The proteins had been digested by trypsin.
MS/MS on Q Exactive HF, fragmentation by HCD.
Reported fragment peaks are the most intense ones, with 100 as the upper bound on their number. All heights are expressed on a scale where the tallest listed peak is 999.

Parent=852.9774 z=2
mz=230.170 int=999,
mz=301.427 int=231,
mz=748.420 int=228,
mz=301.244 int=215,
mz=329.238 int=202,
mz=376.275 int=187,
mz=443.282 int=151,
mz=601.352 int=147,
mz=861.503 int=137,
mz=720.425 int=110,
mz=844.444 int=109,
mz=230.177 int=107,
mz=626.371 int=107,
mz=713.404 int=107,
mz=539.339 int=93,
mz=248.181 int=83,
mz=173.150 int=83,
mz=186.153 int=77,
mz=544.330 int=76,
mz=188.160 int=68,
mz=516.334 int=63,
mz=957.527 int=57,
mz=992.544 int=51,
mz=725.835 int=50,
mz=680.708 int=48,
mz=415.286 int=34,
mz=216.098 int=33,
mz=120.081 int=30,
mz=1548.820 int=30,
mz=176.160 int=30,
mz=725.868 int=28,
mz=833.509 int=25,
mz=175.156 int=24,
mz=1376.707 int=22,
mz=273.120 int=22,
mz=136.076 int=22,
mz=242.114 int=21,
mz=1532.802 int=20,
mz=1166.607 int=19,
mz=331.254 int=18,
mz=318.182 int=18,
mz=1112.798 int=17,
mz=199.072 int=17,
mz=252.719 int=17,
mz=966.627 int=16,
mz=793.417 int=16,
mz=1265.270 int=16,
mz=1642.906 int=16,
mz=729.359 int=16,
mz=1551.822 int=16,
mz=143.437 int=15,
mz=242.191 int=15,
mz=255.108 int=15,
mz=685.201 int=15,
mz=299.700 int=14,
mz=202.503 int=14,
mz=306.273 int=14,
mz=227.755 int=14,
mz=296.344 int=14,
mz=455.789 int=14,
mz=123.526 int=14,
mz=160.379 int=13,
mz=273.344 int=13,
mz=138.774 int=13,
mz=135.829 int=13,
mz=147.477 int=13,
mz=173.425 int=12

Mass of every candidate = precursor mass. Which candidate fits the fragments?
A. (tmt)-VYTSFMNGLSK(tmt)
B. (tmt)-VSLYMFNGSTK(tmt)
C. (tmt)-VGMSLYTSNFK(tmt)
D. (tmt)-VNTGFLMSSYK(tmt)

D, i.e. (tmt)-VNTGFLMSSYK(tmt). The b and y ion matches total 3 for A, 3 for B, 3 for C and 15 for D.

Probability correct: 99%
Fragment ions:
imm. F 120.08
imm. Y 136.08
int NT 216.10
tag ion 230.17
int NTG-18 255.11
int NTG 273.12
a1 301.24
int GFL 318.18
b1 329.24
y1 376.28
a2 415.29
b2 443.28
a3 516.33
y2 539.34
b3 544.33
b4 601.35
y3 626.37
y4 713.40
a5 720.43
b5 748.42
a6 833.51
y5 844.44
b6 861.50
y6 957.53
b7 992.54
b9 1166.61
y10 1376.71